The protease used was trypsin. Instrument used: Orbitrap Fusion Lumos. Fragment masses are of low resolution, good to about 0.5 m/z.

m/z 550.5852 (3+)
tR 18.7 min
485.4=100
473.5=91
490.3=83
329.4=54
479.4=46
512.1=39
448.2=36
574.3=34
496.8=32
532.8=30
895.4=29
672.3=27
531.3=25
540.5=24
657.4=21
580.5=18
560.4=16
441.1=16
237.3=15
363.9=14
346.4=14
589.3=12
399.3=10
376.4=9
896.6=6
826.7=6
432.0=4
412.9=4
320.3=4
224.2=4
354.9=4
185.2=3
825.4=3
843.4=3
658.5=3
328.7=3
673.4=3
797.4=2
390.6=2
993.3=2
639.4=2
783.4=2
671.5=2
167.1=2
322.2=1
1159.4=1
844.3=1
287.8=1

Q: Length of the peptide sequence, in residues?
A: Residues: 10.

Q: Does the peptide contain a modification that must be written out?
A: Yes, record a TMT 6/10/11-plex tag on the N-terminus, oxidation on M1, phosphorylation on S2, phosphorylation on S6 and a TMT 6/10/11-plex tag on K10.

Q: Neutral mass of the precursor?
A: Computed: 1648.734 Da. Method: (m/z − 1.00728) × 3.

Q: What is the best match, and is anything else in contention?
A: (+229.16)-M(+15.99)S(+79.97)QPGS(+79.97)PSPK(+229.16) (very high)

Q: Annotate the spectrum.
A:
- y2++, 237.3
- y4++, 329.4
- y5-H3PO4++, 363.9
- y1, 376.4
- y5++, 412.9
- y7-H3PO4++ or y6++, 441.1
- b6-H3PO4++, 448.2
- y2, 473.5
- b7-H3PO4++, 496.8
- b8-H3PO4++, 540.5
- y3, 560.4
- b3-H3PO4, 574.3
- b8-H2O++, 580.5
- y4, 657.4
- y4 M+1, 658.5
- b4-H3PO4, 671.5
- b3, 672.3
- b3 M+1, 673.4
- y6-H3PO4, 783.4
- b6-H3PO4, 895.4
- b6-H3PO4 M+1, 896.6
- b6, 993.3

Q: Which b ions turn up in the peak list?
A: b3 and b6.